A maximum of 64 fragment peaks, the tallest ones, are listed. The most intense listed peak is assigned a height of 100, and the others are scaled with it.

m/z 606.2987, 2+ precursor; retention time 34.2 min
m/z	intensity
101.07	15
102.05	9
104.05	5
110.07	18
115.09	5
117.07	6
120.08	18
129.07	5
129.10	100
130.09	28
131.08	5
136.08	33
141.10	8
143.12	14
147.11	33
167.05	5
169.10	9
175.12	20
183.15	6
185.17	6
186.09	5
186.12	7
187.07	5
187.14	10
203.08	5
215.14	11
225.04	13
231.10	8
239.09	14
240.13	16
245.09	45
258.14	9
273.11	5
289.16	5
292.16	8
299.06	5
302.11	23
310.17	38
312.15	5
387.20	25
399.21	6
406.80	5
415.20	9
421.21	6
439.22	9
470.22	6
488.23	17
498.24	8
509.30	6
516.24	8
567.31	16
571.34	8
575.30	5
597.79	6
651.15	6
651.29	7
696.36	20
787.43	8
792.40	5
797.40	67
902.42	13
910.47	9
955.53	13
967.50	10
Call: FN[Ammonia-loss]GITEKEYK
Reliability: fair
Precursor neutral mass: 1210.583 Da
Annotation:
101.07	15	n/a
102.05	9	imm E
104.05	5	n/a
110.07	18	n/a
115.09	5	n/a
117.07	6	n/a
120.08	18	imm F
129.07	5	n/a
129.10	100	y1-H2O
130.09	28	y1-NH3
131.08	5	n/a
136.08	33	imm Y
141.10	8	n/a
143.12	14	n/a
147.11	33	y1
167.05	5	n/a
169.10	9	n/a
175.12	20	n/a
183.15	6	n/a
185.17	6	n/a
186.09	5	n/a
186.12	7	n/a
187.07	5	n/a
187.14	10	int(IT-CO)
203.08	5	n/a
215.14	11	int(IT)
225.04	13	n/a
231.10	8	int(TE)
239.09	14	n/a
240.13	16	int(EK-H2O)
245.09	45	b2
258.14	9	int(EK)
273.11	5	n/a
289.16	5	n/a
292.16	8	y2-H2O
299.06	5	n/a
302.11	23	b3
310.17	38	y2
312.15	5	n/a
387.20	25	a4
399.21	6	y6^2+
406.80	5	n/a
415.20	9	b4
421.21	6	y3-H2O
439.22	9	y3
470.22	6	n/a
488.23	17	int(TEKE)
498.24	8	b5-H2O
509.30	6	n/a
516.24	8	b5
567.31	16	y4
571.34	8	n/a
575.30	5	n/a
597.79	6	p-NH3^2+
651.15	6	n/a
651.29	7	n/a
696.36	20	y5
787.43	8	n/a
792.40	5	n/a
797.40	67	y6
902.42	13	b8
910.47	9	y7
955.53	13	n/a
967.50	10	y8

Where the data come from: Taxonomy: Homo sapiens. Experimental condition: treatment: untreated. The protease here was trypsin. Measured on Orbitrap Exploris 240 (HCD).